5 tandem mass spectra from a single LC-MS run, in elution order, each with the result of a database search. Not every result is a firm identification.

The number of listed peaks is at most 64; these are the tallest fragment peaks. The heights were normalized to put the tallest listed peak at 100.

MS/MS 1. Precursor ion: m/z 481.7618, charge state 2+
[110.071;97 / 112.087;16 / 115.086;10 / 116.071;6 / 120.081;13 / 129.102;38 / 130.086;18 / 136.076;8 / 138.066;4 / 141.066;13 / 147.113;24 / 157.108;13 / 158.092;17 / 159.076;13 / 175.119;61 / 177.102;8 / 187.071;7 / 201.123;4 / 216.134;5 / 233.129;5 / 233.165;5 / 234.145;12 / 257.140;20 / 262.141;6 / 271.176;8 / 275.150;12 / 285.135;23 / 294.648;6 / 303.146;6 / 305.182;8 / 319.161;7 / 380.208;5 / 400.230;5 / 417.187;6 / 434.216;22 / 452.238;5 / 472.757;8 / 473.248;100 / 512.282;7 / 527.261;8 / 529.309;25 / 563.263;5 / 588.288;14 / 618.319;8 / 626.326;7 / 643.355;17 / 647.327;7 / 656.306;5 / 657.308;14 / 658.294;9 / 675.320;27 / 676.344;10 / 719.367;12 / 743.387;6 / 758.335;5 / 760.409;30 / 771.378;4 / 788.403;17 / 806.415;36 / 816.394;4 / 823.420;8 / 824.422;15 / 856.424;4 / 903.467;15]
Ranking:
  RYNPGSLR	0.99
Molecular formula: C41H67N15O12
Calculated mass: 961.5094 Da
Share of listed intensity explained: 51%
Labelled peaks:
[110.071;97 "?" / 112.087;16 "imm R-NH3" / 115.086;10 "?" / 116.071;6 "?" / 120.081;13 "?" / 129.102;38 "?" / 130.086;18 "?" / 136.076;8 "imm Y" / 138.066;4 "?" / 141.066;13 "?" / 147.113;24 "?" / 157.108;13 "y1-H2O" / 158.092;17 "y1-NH3" / 159.076;13 "?" / 175.119;61 "y1" / 177.102;8 "?" / 187.071;7 "?" / 201.123;4 "SL internal" / 216.134;5 "?" / 233.129;5 "?" / 233.165;5 "?" / 234.145;12 "?" / 257.140;20 "?" / 262.141;6 "?" / 271.176;8 "y2-NH3" / 275.150;12 "?" / 285.135;23 "?" / 294.648;6 "b5^2" / 303.146;6 "b2-NH3" / 305.182;8 "?" / 319.161;7 "?" / 380.208;5 "?" / 400.230;5 "?" / 417.187;6 "b3-NH3" / 434.216;22 "b3" / 452.238;5 "?" / 472.757;8 "prec-H2O^2" / 473.248;100 "prec-NH3^2" / 512.282;7 "y5-NH3" / 527.261;8 "?" / 529.309;25 "y5" / 563.263;5 "?" / 588.288;14 "b5" / 618.319;8 "?" / 626.326;7 "y6-NH3" / 643.355;17 "y6" / 647.327;7 "a6" / 656.306;5 "?" / 657.308;14 "b6-H2O" / 658.294;9 "b6-NH3" / 675.320;27 "b6" / 676.344;10 "?" / 719.367;12 "?" / 743.387;6 "?" / 758.335;5 "?" / 760.409;30 "a7" / 771.378;4 "b7-NH3" / 788.403;17 "b7" / 806.415;36 "y7" / 816.394;4 "?" / 823.420;8 "?" / 824.422;15 "?" / 856.424;4 "?" / 903.467;15 "?"]

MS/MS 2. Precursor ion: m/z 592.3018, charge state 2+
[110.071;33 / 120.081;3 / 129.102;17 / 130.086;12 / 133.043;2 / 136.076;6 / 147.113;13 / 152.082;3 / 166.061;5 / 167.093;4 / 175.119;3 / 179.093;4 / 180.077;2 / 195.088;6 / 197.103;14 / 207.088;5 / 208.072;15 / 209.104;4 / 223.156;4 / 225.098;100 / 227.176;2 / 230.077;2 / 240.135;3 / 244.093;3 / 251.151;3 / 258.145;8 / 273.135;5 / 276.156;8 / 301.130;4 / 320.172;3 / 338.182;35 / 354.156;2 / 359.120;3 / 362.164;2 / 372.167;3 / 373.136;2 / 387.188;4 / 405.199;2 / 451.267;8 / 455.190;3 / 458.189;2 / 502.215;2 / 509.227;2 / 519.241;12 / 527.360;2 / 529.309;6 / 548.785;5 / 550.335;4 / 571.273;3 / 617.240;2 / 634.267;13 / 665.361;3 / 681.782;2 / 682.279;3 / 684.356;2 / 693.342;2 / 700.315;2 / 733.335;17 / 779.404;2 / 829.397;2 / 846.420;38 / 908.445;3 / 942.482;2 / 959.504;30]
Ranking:
  SHILVDNEEK	0.99
Molecular formula: C50H82N14O19
Calculated mass: 1182.5881 Da
Share of listed intensity explained: 81%
Labelled peaks:
[110.071;33 "imm H" / 120.081;3 "?" / 129.102;17 "y1-H2O" / 130.086;12 "y1-NH3" / 133.043;2 "?" / 136.076;6 "?" / 147.113;13 "y1" / 152.082;3 "?" / 166.061;5 "?" / 167.093;4 "?" / 175.119;3 "?" / 179.093;4 "?" / 180.077;2 "?" / 195.088;6 "?" / 197.103;14 "a2" / 207.088;5 "b2-H2O" / 208.072;15 "?" / 209.104;4 "?" / 223.156;4 "HI-CO internal" / 225.098;100 "b2" / 227.176;2 "IL internal" / 230.077;2 "DN internal" / 240.135;3 "?" / 244.093;3 "NE internal" / 251.151;3 "HI internal" / 258.145;8 "y2-H2O" / 273.135;5 "?" / 276.156;8 "y2" / 301.130;4 "?" / 320.172;3 "b3-H2O" / 338.182;35 "b3" / 354.156;2 "?" / 359.120;3 "DNE internal" / 362.164;2 "?" / 372.167;3 "?" / 373.136;2 "NEE internal" / 387.188;4 "y3-H2O" / 405.199;2 "y3" / 451.267;8 "b4" / 455.190;3 "?" / 458.189;2 "VDNE internal" / 502.215;2 "y4-NH3" / 509.227;2 "?" / 519.241;12 "y4" / 527.360;2 "?" / 529.309;6 "?" / 548.785;5 "y9^2" / 550.335;4 "b5" / 571.273;3 "?" / 617.240;2 "y5-NH3" / 634.267;13 "y5" / 665.361;3 "b6" / 681.782;2 "?" / 682.279;3 "?" / 684.356;2 "?" / 693.342;2 "?" / 700.315;2 "?" / 733.335;17 "y6" / 779.404;2 "b7" / 829.397;2 "y7-NH3" / 846.420;38 "y7" / 908.445;3 "b8" / 942.482;2 "y8-NH3" / 959.504;30 "y8"]

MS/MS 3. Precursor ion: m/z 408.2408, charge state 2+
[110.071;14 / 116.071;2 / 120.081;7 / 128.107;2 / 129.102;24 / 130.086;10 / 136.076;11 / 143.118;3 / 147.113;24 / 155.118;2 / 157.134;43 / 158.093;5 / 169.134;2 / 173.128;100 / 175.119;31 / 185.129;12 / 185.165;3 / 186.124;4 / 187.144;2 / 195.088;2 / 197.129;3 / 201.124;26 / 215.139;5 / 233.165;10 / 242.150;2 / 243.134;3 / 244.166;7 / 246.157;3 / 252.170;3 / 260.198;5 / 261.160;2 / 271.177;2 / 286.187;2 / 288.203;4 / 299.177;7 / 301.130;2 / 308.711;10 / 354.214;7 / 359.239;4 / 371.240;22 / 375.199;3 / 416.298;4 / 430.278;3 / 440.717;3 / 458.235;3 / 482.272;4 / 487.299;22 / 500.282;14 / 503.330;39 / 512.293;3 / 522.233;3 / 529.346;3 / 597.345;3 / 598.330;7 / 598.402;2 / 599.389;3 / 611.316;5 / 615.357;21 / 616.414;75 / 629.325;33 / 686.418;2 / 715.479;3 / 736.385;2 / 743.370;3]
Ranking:
  SLQGAAIR	0.99
Molecular formula: C34H62N12O11
Calculated mass: 814.4661 Da
Share of listed intensity explained: 32%
Labelled peaks:
[110.071;14 "?" / 116.071;2 "?" / 120.081;7 "?" / 128.107;2 "?" / 129.102;24 "?" / 130.086;10 "?" / 136.076;11 "?" / 143.118;3 "?" / 147.113;24 "?" / 155.118;2 "?" / 157.134;43 "?" / 158.093;5 "y1-NH3" / 169.134;2 "?" / 173.128;100 "a2" / 175.119;31 "y1" / 185.129;12 "?" / 185.165;3 "?" / 186.124;4 "?" / 187.144;2 "?" / 195.088;2 "?" / 197.129;3 "?" / 201.124;26 "b2" / 215.139;5 "?" / 233.165;10 "?" / 242.150;2 "?" / 243.134;3 "?" / 244.166;7 "?" / 246.157;3 "?" / 252.170;3 "?" / 260.198;5 "?" / 261.160;2 "?" / 271.177;2 "y2-NH3" / 286.187;2 "?" / 288.203;4 "y2" / 299.177;7 "?" / 301.130;2 "?" / 308.711;10 "?" / 354.214;7 "?" / 359.239;4 "y3" / 371.240;22 "?" / 375.199;3 "?" / 416.298;4 "?" / 430.278;3 "y4" / 440.717;3 "?" / 458.235;3 "?" / 482.272;4 "?" / 487.299;22 "y5" / 500.282;14 "?" / 503.330;39 "?" / 512.293;3 "?" / 522.233;3 "?" / 529.346;3 "?" / 597.345;3 "?" / 598.330;7 "y6-NH3" / 598.402;2 "?" / 599.389;3 "?" / 611.316;5 "?" / 615.357;21 "y6" / 616.414;75 "?" / 629.325;33 "?" / 686.418;2 "?" / 715.479;3 "?" / 736.385;2 "?" / 743.370;3 "?"]

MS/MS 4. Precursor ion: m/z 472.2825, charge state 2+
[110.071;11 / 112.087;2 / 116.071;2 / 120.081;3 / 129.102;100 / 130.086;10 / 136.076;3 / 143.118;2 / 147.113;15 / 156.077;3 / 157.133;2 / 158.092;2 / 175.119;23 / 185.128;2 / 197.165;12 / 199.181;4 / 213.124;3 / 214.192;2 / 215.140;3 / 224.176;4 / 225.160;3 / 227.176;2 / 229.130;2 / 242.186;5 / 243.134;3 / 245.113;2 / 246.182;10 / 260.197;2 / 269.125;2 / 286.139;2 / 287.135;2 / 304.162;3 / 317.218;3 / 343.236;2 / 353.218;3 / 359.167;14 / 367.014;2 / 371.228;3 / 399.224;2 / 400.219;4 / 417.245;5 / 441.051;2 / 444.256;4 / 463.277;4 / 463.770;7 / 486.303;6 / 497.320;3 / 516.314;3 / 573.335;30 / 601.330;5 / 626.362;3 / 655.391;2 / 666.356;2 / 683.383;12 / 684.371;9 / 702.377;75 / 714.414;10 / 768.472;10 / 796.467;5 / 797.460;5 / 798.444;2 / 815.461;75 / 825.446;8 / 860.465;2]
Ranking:
  KLEGVLER	0.99
Molecular formula: C41H74N12O13
Calculated mass: 942.5498 Da
Share of listed intensity explained: 49%
Labelled peaks:
[110.071;11 "?" / 112.087;2 "imm R-NH3" / 116.071;2 "?" / 120.081;3 "?" / 129.102;100 "?" / 130.086;10 "?" / 136.076;3 "?" / 143.118;2 "?" / 147.113;15 "?" / 156.077;3 "?" / 157.133;2 "?" / 158.092;2 "y1-NH3" / 175.119;23 "y1" / 185.128;2 "?" / 197.165;12 "?" / 199.181;4 "?" / 213.124;3 "?" / 214.192;2 "a2" / 215.140;3 "LE-CO internal" / 224.176;4 "b2-H2O" / 225.160;3 "b2-NH3" / 227.176;2 "?" / 229.130;2 "?" / 242.186;5 "b2" / 243.134;3 "LE internal" / 245.113;2 "?" / 246.182;10 "?" / 260.197;2 "?" / 269.125;2 "?" / 286.139;2 "EGV internal" / 287.135;2 "y2-NH3" / 304.162;3 "y2" / 317.218;3 "?" / 343.236;2 "a3" / 353.218;3 "b3-H2O" / 359.167;14 "?" / 367.014;2 "?" / 371.228;3 "b3" / 399.224;2 "LEGV internal" / 400.219;4 "y3-NH3" / 417.245;5 "y3" / 441.051;2 "?" / 444.256;4 "?" / 463.277;4 "prec-H2O^2" / 463.770;7 "prec-NH3^2" / 486.303;6 "?" / 497.320;3 "?" / 516.314;3 "y4" / 573.335;30 "y5" / 601.330;5 "?" / 626.362;3 "?" / 655.391;2 "?" / 666.356;2 "?" / 683.383;12 "?" / 684.371;9 "y6-H2O" / 702.377;75 "y6" / 714.414;10 "?" / 768.472;10 "?" / 796.467;5 "?" / 797.460;5 "?" / 798.444;2 "?" / 815.461;75 "y7" / 825.446;8 "?" / 860.465;2 "?"]

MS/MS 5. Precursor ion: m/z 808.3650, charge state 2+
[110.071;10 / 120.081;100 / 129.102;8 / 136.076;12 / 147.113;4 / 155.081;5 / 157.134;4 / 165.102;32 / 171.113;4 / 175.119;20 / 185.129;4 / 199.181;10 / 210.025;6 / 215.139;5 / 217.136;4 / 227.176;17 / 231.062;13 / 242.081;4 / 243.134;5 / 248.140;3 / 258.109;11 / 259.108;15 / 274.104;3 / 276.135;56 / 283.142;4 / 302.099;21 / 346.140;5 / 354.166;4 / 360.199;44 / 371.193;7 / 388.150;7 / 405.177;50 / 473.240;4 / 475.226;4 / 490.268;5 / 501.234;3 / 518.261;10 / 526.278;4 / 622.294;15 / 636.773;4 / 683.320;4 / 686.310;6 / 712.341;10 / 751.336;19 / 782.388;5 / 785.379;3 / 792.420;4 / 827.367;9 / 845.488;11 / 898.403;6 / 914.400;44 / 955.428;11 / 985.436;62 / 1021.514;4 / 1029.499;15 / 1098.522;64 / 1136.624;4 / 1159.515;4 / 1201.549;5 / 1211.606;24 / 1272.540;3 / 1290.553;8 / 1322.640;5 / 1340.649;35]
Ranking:
  DDALGDPFVNESHSL	0.70
Labelled peaks:
[110.071;10 "imm H" / 120.081;100 "imm F" / 129.102;8 "?" / 136.076;12 "?" / 147.113;4 "?" / 155.081;5 "?" / 157.134;4 "?" / 165.102;32 "?" / 171.113;4 "?" / 175.119;20 "?" / 185.129;4 "?" / 199.181;10 "?" / 210.025;6 "?" / 215.139;5 "?" / 217.136;4 "?" / 227.176;17 "?" / 231.062;13 "b2" / 242.081;4 "?" / 243.134;5 "?" / 248.140;3 "?" / 258.109;11 "?" / 259.108;15 "?" / 274.104;3 "a3" / 276.135;56 "?" / 283.142;4 "?" / 302.099;21 "b3" / 346.140;5 "?" / 354.166;4 "?" / 360.199;44 "?" / 371.193;7 "?" / 388.150;7 "?" / 405.177;50 "?" / 473.240;4 "?" / 475.226;4 "?" / 490.268;5 "?" / 501.234;3 "?" / 518.261;10 "?" / 526.278;4 "?" / 622.294;15 "?" / 636.773;4 "?" / 683.320;4 "?" / 686.310;6 "y6" / 712.341;10 "?" / 751.336;19 "?" / 782.388;5 "?" / 785.379;3 "y7" / 792.420;4 "?" / 827.367;9 "?" / 845.488;11 "?" / 898.403;6 "?" / 914.400;44 "?" / 955.428;11 "?" / 985.436;62 "?" / 1021.514;4 "?" / 1029.499;15 "y9" / 1098.522;64 "?" / 1136.624;4 "?" / 1159.515;4 "?" / 1201.549;5 "y11" / 1211.606;24 "?" / 1272.540;3 "?" / 1290.553;8 "?" / 1322.640;5 "?" / 1340.649;35 "?"]

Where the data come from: Protease used: trypsin. MS/MS on Orbitrap Exploris 480, fragmentation by HCD.